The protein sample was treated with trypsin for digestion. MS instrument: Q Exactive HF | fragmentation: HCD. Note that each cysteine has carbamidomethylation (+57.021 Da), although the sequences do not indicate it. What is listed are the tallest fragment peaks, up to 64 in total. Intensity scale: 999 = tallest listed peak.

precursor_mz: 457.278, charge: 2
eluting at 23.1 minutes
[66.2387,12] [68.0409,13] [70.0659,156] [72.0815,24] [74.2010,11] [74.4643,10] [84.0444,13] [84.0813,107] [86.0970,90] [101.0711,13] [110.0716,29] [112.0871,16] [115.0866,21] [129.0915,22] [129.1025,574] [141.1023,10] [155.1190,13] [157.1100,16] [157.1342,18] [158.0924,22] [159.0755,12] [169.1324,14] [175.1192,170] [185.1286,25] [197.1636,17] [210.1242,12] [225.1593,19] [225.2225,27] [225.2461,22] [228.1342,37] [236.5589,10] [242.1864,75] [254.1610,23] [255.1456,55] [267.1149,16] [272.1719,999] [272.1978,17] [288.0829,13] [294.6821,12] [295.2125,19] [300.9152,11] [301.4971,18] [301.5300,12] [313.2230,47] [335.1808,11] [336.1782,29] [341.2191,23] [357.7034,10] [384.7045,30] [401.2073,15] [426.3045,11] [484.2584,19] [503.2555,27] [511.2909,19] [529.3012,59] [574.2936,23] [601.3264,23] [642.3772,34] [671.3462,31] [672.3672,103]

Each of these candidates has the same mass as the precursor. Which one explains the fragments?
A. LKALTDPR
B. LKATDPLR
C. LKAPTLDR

Answer: A (LKALTDPR). Per candidate, the matched b and y ions number 8 for A, 6 for B and 5 for C.

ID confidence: 99%
Matched peaks:
175.1192,y1
272.1719,y2
601.3264,y5
672.3672,y6
242.1864,b2
313.2230,b3
426.3045,b4
642.3772,b6
157.1100,y1-H2O
158.0924,y1-NH3
254.1610,y2-H2O
255.1456,y2-NH3
225.1593,b2-NH3
295.2125,b3-H2O
157.1342,int(AL-CO)
185.1286,int(AL)
70.0659,imm. P
84.0813,imm. K-NH3
86.0970,imm. L/I
112.0871,imm. R-NH3